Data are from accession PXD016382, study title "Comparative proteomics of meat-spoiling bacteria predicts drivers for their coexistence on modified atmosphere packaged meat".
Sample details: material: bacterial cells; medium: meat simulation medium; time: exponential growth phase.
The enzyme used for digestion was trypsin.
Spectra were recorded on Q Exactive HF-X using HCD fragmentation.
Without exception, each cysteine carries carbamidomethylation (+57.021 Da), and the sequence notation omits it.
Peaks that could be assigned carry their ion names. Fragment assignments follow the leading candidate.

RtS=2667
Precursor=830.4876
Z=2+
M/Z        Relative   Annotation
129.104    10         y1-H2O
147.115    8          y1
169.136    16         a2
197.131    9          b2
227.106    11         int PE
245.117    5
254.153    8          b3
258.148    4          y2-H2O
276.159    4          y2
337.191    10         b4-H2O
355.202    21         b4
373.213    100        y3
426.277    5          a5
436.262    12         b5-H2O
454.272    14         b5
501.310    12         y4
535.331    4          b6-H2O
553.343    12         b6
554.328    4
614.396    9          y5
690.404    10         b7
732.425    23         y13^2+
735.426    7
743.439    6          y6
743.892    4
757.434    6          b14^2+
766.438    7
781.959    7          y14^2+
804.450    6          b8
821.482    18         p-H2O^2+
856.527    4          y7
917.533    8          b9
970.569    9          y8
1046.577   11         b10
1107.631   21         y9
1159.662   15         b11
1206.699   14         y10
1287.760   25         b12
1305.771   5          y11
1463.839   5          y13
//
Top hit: PVGTVVHNIELKPEK
Conf.: 0.99
Modifications: none
Theoretical neutral mass: 1658.9356 Da
Bonds covered: 14 of 14
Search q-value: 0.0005
Source protein: Large ribosomal subunit protein uL2 (rplB, A0A1D2JV97)
Protein positions: 136-150
Protein's organism: Brochothrix thermosphacta
Order not fixed by the main ion series: none